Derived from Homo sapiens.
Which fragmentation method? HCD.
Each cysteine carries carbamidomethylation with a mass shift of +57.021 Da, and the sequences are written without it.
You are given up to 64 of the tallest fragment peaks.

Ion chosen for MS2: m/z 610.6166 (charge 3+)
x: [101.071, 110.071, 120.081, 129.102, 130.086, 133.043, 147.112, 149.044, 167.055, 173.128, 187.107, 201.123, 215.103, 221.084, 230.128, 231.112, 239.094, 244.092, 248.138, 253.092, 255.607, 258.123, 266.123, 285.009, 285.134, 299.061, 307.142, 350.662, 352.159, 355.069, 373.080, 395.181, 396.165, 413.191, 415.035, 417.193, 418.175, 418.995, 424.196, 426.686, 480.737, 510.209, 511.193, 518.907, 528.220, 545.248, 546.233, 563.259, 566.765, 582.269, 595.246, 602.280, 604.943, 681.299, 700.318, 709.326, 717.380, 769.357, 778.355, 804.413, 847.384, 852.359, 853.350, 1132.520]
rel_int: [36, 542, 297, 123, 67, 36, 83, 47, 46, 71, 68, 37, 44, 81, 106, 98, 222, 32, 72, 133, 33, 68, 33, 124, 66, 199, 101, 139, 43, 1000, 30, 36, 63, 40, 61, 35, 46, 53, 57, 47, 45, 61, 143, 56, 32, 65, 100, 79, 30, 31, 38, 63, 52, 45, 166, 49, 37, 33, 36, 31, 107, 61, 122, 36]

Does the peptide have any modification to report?
The answer is no.

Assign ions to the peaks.
147.11 → y1 +K
307.14 → y2 +C
563.26 → y4 +QQ
700.32 → y5 +H
350.66 → y5++
847.38 → y6 +F
424.20 → y6++
480.74 → y7++ +I
1132.52 → y9 +GD
566.77 → y9++
602.28 → y10++ +A
709.33 → y12++ +DV
518.91 → y13+++ +H
413.19 → b3 +QFH
528.22 → b4 +D
129.10 → y1-H2O
130.09 → y1-NH3
417.19 → y3-H2O
418.18 → y3-NH3
545.25 → y4-H2O
546.23 → y4-NH3
258.12 → b2-H2O
395.18 → b3-H2O
396.17 → b3-NH3
510.21 → b4-H2O
511.19 → b4-NH3
255.61 → b4-H2O++
681.30 → b6-NH3
852.36 → b8-H2O
853.35 → b8-NH3
426.69 → b8-H2O++
101.07 → a1
248.14 → a2
604.94 → p-NH3+++
187.11 → internal DV-CO
215.10 → internal DV
244.09 → internal AGD
253.09 → internal HD
266.12 → internal HQ
285.13 → internal FH
352.16 → internal HDV
110.07 → Imm-H
120.08 → Imm-F
133.04 → Imm-C(cam)

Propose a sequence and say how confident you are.
QFHDVAGDIFHQQCK - 99%